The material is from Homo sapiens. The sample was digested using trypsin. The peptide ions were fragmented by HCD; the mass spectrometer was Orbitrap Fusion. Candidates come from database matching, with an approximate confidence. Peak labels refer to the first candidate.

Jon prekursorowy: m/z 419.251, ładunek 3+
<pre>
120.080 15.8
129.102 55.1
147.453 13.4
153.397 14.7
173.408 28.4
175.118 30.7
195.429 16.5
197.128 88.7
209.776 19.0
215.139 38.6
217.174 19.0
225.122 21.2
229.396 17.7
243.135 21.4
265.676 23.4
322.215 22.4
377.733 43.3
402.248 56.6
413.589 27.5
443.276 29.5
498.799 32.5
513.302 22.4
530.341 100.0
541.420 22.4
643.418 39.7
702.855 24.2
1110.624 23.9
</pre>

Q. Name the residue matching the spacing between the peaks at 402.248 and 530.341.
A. The gap comes to 128.093. The residue that fits is lysine (K), residue mass 128.095.

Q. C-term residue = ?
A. R (arginine).

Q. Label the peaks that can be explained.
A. 175.12 y1, 402.25 y3, 530.34 y4, 265.68 y4++, 643.42 y5, 322.22 y5++, 443.28 y7++, 377.73 y6-H2O++, 498.80 y8-H2O++, 225.12 b2-NH3, 215.14 int(LE-CO), 243.14 int(LE)

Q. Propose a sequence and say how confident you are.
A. QLELEIKNLR - confident, 99%

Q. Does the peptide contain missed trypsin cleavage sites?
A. The enzyme failed to cut after K7, giving a count of 1.

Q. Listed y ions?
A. y1, y3, y4, y5 and y7.